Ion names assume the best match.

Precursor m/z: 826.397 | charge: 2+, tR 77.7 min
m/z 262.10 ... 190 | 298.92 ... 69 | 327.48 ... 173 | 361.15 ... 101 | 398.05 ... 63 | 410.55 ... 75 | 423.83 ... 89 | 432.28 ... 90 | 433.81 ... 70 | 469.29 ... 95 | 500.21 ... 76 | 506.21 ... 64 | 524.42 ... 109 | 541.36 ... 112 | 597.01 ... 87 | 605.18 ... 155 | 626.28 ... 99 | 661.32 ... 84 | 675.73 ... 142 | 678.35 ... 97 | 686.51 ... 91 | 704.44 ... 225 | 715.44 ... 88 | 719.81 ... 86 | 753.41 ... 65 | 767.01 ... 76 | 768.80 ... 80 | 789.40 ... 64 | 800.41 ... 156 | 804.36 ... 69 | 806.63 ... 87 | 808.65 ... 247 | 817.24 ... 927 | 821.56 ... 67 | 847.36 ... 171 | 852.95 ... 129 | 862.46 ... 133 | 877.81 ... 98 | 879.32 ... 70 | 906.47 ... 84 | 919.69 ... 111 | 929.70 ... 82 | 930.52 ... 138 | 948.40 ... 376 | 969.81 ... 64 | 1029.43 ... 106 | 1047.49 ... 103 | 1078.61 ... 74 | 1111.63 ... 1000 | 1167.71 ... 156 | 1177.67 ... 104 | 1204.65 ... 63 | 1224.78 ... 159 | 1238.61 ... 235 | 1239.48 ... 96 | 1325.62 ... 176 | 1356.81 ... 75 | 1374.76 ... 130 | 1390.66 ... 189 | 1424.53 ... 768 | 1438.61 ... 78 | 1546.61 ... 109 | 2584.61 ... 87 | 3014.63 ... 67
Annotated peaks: 262.10 (y2), 361.15 (y3), 524.42 (b5-17), 541.36 (b5), 605.18 (y5), 686.51 (b6-18), 704.44 (b6), 817.24 (p-18^2+), 847.36 (y7), 948.40 (y8), 1029.43 (b9-18), 1047.49 (b9), 1111.63 (y9), 1325.62 (y11), 1390.66 (b12), 1424.53 (y12)
Matches:
  VQVTLYTNQEDVDK (99%)
Calculated mass: 1650.8101 Da | Explained intensity: 50% | Cleavages seen: 8 of 13 | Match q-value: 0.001 | Precursor neutral mass: 1650.779 Da | Residues whose order the peaks leave open: V1-Q2, T4-L5, N8-Q9, E10-D11, D13-K14

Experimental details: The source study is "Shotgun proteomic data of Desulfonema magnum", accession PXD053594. Sample organism: Desulfonema magnum str. Montpellier. Sample conditions: material: cells; medium: 3-phenylpropanoate; extract: whole-cell lysate, in-solution tryptic digest (shotgun). Digestion was done with trypsin. The mass spectrometer used for acquisition was Bruker Daltonics amaZon series. Fragments were measured at unit resolution, so match them within 0.5 m/z.